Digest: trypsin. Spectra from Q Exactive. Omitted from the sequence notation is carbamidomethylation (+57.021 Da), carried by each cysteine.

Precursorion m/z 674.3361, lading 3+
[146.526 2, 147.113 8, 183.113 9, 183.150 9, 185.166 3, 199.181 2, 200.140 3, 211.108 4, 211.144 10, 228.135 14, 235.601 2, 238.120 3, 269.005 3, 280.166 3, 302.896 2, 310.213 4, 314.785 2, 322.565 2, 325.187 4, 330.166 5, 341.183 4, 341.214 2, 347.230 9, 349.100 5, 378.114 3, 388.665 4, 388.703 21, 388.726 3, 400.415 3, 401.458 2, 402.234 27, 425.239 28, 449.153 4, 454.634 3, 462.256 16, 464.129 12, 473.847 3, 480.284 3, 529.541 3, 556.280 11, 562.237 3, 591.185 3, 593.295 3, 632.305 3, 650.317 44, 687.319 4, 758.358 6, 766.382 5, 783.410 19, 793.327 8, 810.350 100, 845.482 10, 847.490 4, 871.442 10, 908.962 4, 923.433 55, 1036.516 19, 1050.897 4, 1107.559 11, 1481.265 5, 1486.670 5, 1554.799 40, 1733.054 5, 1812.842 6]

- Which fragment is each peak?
  y1 147.11
y3 347.23
y4 462.26
y5 593.30
y6 650.32
y7 810.35
y8 923.43
y9 1036.52
y10 1107.56
b2 228.14
b3 325.19
b7 783.41
y6-H2O 632.31
y7-NH3 793.33
b2-NH3 211.11
b7-NH3 766.38
a2 200.14
internal-PL-CO 183.15
internal-PL 211.14
internal-PLV 310.21
internal-CGM 349.10
internal-DMM 378.11
internal-PLVD 425.24
internal-DMMA 449.15
internal-CGMD 464.13
internal-PLVDM 556.28
internal-PLVDMM 687.32

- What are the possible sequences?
  1. LNPLVDMMALICGMDSLK 99%

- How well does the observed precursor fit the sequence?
  We calculate m/z 674.3361, so the error is 0.0 ppm.

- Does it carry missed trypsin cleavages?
  None present.